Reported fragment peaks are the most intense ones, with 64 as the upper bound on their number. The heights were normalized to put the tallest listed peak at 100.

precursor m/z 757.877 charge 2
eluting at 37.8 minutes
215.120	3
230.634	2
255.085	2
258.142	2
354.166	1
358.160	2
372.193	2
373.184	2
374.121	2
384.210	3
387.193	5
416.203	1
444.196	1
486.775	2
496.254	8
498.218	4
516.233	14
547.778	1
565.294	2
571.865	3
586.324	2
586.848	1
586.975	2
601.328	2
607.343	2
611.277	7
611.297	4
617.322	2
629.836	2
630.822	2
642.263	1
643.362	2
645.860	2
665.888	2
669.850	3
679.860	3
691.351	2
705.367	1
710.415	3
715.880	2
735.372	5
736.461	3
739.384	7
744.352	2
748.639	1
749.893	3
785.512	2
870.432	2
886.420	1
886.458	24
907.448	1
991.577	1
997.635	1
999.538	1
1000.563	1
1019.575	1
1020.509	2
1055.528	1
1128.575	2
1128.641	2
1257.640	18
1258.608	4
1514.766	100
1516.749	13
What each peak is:
258.14 b2
387.19 b3
496.25 y4
498.22 b4-H2O
516.23 b4
611.28 y5
611.30 b5-H2O
669.85 y11-H2O^2
739.38 y6
886.46 y7
999.54 y8
1128.58 y9
1257.64 y10
1514.77 prec
Sequence: [Carbamidomethyl]-TVEEIFKDYSAR
Match probability: 0.65
Other contenders: TVE[Carbamidomethyl]EIFKDYSAR (0.05); something else (0.30)
Neutral mass: 1513.739 Da

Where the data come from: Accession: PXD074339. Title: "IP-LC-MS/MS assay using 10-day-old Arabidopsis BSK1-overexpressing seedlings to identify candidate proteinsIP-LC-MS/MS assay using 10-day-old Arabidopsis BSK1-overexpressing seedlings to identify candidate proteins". The analysed material came from Arabidopsis thaliana. Sample conditions: material: seedlings; time: 10 days; extract: anti-GFP immunoprecipitation. Proteolysis: trypsin. The instrument was timsTOF Pro, and the fragmentation method was CID.